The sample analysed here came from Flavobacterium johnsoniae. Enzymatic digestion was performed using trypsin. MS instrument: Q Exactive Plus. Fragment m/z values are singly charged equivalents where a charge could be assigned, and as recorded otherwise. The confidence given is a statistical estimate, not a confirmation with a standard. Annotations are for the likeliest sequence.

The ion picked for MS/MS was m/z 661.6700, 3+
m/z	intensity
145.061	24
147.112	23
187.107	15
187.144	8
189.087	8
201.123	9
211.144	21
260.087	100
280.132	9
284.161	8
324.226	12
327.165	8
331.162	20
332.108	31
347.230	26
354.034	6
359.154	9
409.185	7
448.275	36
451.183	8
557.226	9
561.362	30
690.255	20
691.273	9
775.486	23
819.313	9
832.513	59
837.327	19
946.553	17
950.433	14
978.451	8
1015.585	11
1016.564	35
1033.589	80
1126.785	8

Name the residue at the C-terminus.
Lysine (K)

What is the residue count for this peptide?
Its length is 19 residues.

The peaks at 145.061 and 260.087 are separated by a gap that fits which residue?
With a residue mass of 115.027, aspartate (D) matches the gap of 115.026.

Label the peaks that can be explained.
147.11 (y1 +K); 347.23 (y3 +SL); 448.28 (y4 +T); 561.36 (y5 +L); 775.49 (y7 +LT); 832.51 (y8 +G); 946.55 (y9 +N); 1033.59 (y10 +S); 145.06 (b2 +SG); 260.09 (b3 +D); 359.15 (b4 +V); 690.26 (b7 +SED); 837.33 (b8 +F); 1015.59 (y10-H2O); 1016.56 (y10-NH3); 557.23 (b6-H2O); 819.31 (b8-H2O); 331.16 (a4); 187.11 (int(VS)); 189.09 (int(TS)); 201.12 (int(LS)); 332.11 (int(SED))

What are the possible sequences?
1) SGDVSEDFLSNGLTLTSLK, probability 0.99

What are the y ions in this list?
y1, y3, y4, y5, y7, y8, y9 and y10.

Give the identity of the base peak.
The ion observed at m/z 260.087 is b3. It represents the first 3 residues (SGD), charge 1+.

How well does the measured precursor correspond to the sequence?
With a calculated m/z of 661.6687, the error comes to +1.9 ppm.

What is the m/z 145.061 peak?
m/z 145.061 is labelled b2, which refers to the first 2 residues (SG), charge 1+.